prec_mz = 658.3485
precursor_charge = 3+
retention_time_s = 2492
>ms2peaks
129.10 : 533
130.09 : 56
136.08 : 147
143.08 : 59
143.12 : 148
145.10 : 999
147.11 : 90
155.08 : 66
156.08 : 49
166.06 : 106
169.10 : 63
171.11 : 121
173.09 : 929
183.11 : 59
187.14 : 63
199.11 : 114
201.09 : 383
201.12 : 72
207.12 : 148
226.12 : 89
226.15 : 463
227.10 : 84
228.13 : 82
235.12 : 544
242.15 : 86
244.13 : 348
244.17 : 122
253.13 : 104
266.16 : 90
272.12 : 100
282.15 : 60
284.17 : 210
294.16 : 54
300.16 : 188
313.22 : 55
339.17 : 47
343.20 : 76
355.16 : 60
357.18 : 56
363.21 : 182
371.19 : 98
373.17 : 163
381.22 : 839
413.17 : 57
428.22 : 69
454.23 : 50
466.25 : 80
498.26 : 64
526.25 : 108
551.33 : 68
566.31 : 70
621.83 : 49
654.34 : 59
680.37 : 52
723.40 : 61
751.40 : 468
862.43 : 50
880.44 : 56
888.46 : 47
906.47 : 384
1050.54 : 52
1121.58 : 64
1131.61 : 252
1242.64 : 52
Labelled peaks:
147.11: y1 +K
284.17: y2 +H
381.22: y3 +P
551.33: y5 +GI
680.37: y6 +E
906.47: y8 +PE
1131.61: y10 +PK
566.31: y10++
751.40: y14++
173.09: b2 +TA
244.13: b3 +A
373.17: b4 +E
129.10: y1-H2O
130.09: y1-NH3
266.16: y2-H2O
363.21: y3-H2O
888.46: y8-H2O
1242.64: y11-H2O
621.83: y11-H2O++
155.08: b2-H2O
226.12: b3-H2O
355.16: b4-H2O
454.23: b5-H2O
1050.54: b11-NH3
145.10: a2
143.08: internal-AA
143.12: internal-VA-CO
171.11: internal-VA
199.11: internal-EP-CO
201.09: internal-AE
207.12: internal-PH-CO
226.15: internal-PK
227.10: internal-EP
228.13: internal-VAG
235.12: internal-PH
242.15: internal-AGI
272.12: internal-AAE
282.15: internal-AEV-H2O
300.16: internal-AEV
357.18: internal-EVAG
371.19: internal-AAEV
413.17: internal-PEEG
526.25: internal-PEEGI
Possible identities:
* TAAEVAGIEPKPEEGIPHK, probability 99%
Modifications: none
Theoretical neutral mass: 1972.0266 Da
Precursor mass error: -1.5 ppm
Share of listed intensity explained: 86%
Cleavages seen: 11 of 18
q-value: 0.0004

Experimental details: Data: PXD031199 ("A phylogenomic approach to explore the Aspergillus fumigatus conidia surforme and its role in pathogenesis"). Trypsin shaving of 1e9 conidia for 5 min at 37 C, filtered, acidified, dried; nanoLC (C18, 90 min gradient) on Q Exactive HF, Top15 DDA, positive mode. Conditions of this sample: material: conidial surface peptides (trypsin shaving); medium: potato dextrose agar. The enzyme used for digestion was trypsin. Instrument used: Q Exactive HF.